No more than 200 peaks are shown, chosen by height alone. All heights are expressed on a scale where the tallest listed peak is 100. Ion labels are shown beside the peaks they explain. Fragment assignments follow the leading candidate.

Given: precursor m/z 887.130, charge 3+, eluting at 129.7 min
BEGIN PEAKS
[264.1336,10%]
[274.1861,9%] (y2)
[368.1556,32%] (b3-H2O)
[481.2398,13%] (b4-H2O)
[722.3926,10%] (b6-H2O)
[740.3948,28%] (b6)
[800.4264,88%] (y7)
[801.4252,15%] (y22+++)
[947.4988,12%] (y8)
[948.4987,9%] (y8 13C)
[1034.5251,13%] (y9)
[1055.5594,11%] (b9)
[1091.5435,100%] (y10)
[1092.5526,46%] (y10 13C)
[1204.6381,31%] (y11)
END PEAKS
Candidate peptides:
1. EQQLQLPAFPTTTIGSFPQTAEVR | high
Monoisotopic mass: 2658.3653 Da; Bonds covered: 9 of 23; Species: Chlamydomonas reinhardtii; Measured neutral mass: 2658.368 Da; Order not fixed by the main ion series: E1-Q2, Q3-L6, P7-F9, P10-T13, P18-E22, V23-R24

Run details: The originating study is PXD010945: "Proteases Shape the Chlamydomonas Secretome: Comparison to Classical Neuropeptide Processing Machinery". Sample origin: Chlamydomonas reinhardtii. Sample details: material: soluble secretome of mating gametes; extract: SDS-PAGE gel slice, tryptic digest. The peptides result from digestion with trypsin. The instrument in this experiment was Orbitrap Fusion.